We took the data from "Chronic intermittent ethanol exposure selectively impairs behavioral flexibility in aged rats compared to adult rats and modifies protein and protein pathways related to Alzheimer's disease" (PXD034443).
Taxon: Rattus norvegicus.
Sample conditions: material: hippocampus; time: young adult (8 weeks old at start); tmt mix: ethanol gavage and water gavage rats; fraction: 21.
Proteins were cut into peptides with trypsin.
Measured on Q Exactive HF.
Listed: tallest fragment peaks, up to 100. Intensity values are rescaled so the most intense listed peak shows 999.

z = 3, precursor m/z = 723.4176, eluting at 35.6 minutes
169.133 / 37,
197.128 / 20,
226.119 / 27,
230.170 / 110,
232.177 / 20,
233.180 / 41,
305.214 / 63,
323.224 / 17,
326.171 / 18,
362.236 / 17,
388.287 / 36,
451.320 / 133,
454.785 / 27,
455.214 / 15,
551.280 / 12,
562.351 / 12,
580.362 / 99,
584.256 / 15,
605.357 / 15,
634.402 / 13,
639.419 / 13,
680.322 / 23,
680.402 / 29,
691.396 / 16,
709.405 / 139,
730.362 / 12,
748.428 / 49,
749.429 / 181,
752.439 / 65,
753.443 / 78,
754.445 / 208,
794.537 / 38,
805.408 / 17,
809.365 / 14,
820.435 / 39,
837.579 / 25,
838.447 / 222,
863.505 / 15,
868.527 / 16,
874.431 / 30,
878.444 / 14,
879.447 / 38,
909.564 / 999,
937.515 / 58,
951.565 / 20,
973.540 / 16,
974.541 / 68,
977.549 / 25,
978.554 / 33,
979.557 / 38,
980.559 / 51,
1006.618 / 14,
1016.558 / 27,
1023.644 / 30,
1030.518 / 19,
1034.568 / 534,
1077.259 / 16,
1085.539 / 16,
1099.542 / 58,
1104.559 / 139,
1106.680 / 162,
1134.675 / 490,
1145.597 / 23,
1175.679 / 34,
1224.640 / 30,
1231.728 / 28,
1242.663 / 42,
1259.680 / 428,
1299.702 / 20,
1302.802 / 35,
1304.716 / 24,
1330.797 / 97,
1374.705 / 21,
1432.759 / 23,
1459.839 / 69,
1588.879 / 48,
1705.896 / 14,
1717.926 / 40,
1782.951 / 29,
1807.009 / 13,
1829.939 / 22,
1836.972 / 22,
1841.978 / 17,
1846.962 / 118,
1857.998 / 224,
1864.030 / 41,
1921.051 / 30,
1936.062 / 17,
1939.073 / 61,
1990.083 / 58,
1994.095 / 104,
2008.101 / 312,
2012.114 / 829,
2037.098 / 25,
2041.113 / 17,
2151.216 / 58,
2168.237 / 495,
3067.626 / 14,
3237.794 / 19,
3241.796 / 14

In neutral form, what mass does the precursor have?
Neutral mass: 2167.231 Da; formula: (m/z − 1.00728) × 3.

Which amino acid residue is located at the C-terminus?
Lysine [K].

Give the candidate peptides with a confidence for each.
[+304.2071]-GK[+304.2071]DPQPVEEEK[+304.2071] [0.99]

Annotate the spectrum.
169.133 (int PV-CO), 197.128 (int PV), 226.119 (int PQ), 305.214 (tag ion), 326.171 (int PVE), 362.236 (b1+), 451.320 (y1+), 455.214 (int PVEE), 551.280 (int PQPVE), 562.351 (y2-H2O+), 580.362 (y2+), 584.256 (int PVEEE), 680.322 (int PQPVEE), 691.396 (y3-H2O+), 709.405 (y3+), 794.537 (b2+), 820.435 (y4-H2O+), 838.447 (y4+), 909.564 (b3+), 937.515 (y5+), 1006.618 (b4+), 1016.558 (y6-H2O+), 1034.568 (y6+), 1106.680 (a5+), 1134.675 (b5+), 1145.597 (y7-NH3+), 1231.728 (b6+), 1242.663 (y8-NH3+), 1259.680 (y8+), 1302.802 (a7+), 1330.797 (b7+), 1374.705 (y9+), 1459.839 (b8+), 1588.879 (b9+), 1717.926 (b10+), 1807.009 (y10+), 2168.237 (p+)

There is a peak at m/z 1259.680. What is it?
Peak m/z 1259.680 -> y8+: the last 8 residues (PQPVEEEK), charge 1+.

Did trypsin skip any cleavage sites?
After K2; 1 in total.